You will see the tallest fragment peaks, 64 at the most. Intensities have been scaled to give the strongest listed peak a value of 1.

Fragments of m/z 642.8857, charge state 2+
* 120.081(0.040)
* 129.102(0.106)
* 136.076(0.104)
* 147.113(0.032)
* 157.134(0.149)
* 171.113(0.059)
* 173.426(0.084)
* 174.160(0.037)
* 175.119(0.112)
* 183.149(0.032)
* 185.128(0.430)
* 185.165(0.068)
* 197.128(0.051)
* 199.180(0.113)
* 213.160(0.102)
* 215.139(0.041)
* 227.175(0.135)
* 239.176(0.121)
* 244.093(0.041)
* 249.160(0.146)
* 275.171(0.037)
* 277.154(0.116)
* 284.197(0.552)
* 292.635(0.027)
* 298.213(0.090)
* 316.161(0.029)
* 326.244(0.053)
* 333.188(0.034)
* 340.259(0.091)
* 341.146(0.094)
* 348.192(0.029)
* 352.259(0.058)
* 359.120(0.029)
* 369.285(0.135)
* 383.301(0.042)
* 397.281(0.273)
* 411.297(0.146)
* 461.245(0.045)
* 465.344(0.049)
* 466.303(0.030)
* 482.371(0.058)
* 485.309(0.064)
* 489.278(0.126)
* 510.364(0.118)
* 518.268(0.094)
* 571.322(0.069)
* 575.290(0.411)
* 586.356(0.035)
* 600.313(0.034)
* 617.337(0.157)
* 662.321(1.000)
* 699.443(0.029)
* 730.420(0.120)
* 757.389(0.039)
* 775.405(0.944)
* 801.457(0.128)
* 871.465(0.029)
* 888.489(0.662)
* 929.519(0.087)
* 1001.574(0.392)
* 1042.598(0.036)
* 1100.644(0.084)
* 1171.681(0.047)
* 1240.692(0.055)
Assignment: LAVLLLSGGQGTR
Certainty: 50%
Close rivals: LAVILLSGGQGTR, probability 50%
Leucine and isoleucine cannot be told apart here.
Assignments, taking the likeliest candidate: a2 157.134, AV internal 171.113, y1 175.119, b2 185.128, VL-CO internal 185.165, LL-CO internal 199.180, VL internal 213.160, LL internal 227.175, b3 284.197, y3-NH3 316.161, VLL internal 326.244, y3 333.188, LLL internal 340.259, a4 369.285, b4 397.281, y4 461.245, a5 482.371, b5 510.364, y5 518.268, y6 575.290, y7 662.321, y8-H2O 757.389, y8 775.405, y9-NH3 871.465, y9 888.489, y10 1001.574, y11 1100.644, y12 1171.681

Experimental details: Proteolytic enzyme: trypsin. Fragmentation was carried out by HCD, with Orbitrap Fusion as the instrument.